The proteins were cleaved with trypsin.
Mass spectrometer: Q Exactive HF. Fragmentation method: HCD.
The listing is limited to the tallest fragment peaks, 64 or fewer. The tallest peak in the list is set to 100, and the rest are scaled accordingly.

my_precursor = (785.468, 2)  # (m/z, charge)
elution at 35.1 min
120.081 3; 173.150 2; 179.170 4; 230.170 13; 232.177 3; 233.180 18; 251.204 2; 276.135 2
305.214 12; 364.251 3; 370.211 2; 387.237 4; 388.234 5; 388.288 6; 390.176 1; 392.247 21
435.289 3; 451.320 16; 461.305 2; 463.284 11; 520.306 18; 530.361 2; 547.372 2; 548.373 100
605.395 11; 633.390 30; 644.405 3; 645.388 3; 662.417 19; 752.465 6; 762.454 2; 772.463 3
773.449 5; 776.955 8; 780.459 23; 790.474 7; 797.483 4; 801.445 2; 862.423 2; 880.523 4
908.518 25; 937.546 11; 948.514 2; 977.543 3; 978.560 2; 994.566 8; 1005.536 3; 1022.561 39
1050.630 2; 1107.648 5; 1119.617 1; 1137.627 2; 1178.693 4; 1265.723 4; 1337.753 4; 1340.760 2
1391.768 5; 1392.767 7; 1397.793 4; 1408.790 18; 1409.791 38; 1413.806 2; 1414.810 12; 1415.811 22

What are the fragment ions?
imm. F = 120.081 | FQ internal = 276.135 | intact tag = 305.214 | a1 = 364.251 | FQN internal = 390.176 | b1 = 392.247 | a2 = 435.289 | y1 = 451.320 | b2 = 463.284 | b3 = 520.306 | y2-H2O = 530.361 | y2 = 548.373 | a4 = 605.395 | b4 = 633.390 | y3-H2O = 644.405 | y3-NH3 = 645.388 | y3 = 662.417 | a5 = 752.465 | b5-H2O = 762.454 | y4-H2O = 772.463 | y4-NH3 = 773.449 | p-NH3++ = 776.955 | b5 = 780.459 | y4 = 790.474 | a6 = 880.523 | b6 = 908.518 | y5 = 937.546 | a7 = 994.566 | b7-NH3 = 1005.536 | b7 = 1022.561 | y6 = 1050.630 | y7 = 1107.648 | b8 = 1119.617 | y8 = 1178.693

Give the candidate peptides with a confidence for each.
1. [TMTpro]-SAGLFQNPK[TMTpro] (0.99)

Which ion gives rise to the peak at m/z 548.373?
Ion: y2. m/z: 548.373. Corresponds to the last 2 residues (PK), charge 1+.

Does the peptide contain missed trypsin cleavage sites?
Missed cleavages: none.

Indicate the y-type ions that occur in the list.
y1, y2, y3, y4, y5, y6, y7 and y8.

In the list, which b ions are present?
b1, b2, b3, b4, b5, b6, b7 and b8.